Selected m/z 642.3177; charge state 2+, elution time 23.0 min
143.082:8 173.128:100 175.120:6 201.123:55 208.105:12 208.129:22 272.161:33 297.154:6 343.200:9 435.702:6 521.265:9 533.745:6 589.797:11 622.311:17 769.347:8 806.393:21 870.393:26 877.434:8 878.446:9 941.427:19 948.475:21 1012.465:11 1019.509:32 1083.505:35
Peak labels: 175.120 -> y1, 521.265 -> y5, 622.311 -> y6, 769.347 -> y7, 870.393 -> y8, 435.702 -> y8++, 941.427 -> y9, 1012.465 -> y10, 1083.505 -> y11, 201.123 -> b2, 272.161 -> b3, 343.200 -> b4, 806.393 -> y8-CH4SO, 877.434 -> y9-CH4SO, 948.475 -> y10-CH4SO, 1019.509 -> y11-CH4SO, 533.745 -> y11-NH3++, 173.128 -> a2, 143.082 -> internal-AA
Match: TVAAATM(ox)TTSGTR 0.99
Mods: oxidation on M7 | Molecular formula: C50H90N16O21S | Calculated monoisotopic mass: 1282.6187 Da | Mass error: +1.7 ppm | Share of listed intensity explained: 88% | Bond coverage: 8 of 12 | From protein: (S)-3-amino-2-methylpropionate transaminase (RAM_40485, A0A9R0P5E1) | Species: Amycolatopsis mediterranei | Measured neutral mass: 1282.621 Da | Residues whose order the peaks leave open: T1-V2, T9-T12

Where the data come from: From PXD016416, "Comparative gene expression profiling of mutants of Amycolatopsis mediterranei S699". Sample: Amycolatopsis mediterranei S699. The protein sample was treated with trypsin for digestion. The data come from Q Exactive.